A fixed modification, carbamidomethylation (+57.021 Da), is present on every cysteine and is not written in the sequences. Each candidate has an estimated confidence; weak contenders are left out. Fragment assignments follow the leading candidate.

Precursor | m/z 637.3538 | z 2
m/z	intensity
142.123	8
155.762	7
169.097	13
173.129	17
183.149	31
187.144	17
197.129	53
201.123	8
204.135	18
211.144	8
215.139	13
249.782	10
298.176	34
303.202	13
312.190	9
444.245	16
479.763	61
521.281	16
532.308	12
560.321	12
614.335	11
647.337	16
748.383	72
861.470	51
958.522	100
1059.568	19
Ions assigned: no assignments
Likeliest peptide: no peptide assigned
Measured neutral mass: 1272.693 Da

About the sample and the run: Sample source (organism): Mus musculus. Sample details: material: soleus muscle fiber sarcoplasm, laser-microdissected; extract: tryptic digest. Digestion: trypsin. Instrument = Q Exactive.